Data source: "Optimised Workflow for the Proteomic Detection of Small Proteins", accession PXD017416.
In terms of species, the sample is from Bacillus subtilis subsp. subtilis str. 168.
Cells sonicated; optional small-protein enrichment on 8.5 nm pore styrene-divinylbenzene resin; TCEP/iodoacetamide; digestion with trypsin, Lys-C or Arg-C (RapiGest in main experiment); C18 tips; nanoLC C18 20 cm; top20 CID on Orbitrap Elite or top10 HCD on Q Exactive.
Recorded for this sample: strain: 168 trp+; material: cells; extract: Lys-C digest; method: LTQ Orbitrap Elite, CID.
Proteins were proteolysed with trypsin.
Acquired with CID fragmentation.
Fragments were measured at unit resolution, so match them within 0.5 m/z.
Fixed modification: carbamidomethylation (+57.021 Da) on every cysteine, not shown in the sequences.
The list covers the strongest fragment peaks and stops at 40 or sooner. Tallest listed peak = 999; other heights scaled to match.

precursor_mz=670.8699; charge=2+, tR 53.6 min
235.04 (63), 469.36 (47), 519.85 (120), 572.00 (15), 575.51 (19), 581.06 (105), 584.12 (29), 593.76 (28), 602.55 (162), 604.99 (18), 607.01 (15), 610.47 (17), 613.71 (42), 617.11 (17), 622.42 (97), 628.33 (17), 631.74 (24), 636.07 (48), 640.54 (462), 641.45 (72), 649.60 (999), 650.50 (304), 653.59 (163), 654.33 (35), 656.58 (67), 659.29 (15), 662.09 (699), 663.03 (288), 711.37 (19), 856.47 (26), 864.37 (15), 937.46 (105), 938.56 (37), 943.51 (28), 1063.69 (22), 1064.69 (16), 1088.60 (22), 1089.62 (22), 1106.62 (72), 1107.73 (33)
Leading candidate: HPTVKQIFAEK[Carbamyl]
Match confidence: less likely
Not ruled out: none close
Neutral mass: 1339.725 Da
Peak labels: 235.04 = b2; 602.55 = y10++; 662.09 = precursor-H2O++; 1088.60 = y9-H2O; 1089.62 = y9-NH3; 1106.62 = y9; 1107.73 = y9 isotope